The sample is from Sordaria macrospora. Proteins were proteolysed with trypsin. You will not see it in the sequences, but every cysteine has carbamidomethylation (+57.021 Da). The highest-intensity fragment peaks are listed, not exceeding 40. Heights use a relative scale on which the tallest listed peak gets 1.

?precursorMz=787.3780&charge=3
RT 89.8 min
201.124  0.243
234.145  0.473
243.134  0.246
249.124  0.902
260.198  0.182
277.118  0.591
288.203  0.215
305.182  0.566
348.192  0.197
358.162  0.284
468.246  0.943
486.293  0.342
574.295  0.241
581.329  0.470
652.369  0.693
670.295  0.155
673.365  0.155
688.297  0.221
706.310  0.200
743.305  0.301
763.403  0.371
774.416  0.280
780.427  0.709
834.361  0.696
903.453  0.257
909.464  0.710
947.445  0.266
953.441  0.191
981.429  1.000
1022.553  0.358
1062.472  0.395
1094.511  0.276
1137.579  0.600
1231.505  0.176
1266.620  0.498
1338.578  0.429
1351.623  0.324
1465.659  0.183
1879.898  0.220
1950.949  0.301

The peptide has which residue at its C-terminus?
Lysine, written K.

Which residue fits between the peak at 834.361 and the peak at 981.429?
gap=147.068; residue=phenylalanine (F); residue mass=147.068

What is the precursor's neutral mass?
In daltons, 2359.112, from (m/z − 1.00728) × 3.

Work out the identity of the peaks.
234.15 [y2], 305.18 [y3], 468.25 [y4], 581.33 [y5], 652.37 [y6], 780.43 [y7], 909.46 [y8], 1022.55 [y9], 1137.58 [y10], 1266.62 [y11], 277.12 [b2], 706.31 [b6], 834.36 [b7], 981.43 [b8], 1094.51 [b9], 1338.58 [b11], 763.40 [y7-NH3], 688.30 [b6-H2O], 249.12 [a2], 953.44 [a8], 243.13 [int LE], 348.19 [int ALY], 358.16 [int LED]

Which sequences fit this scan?
FEGDKEQFLEDLEQALYASK (very high)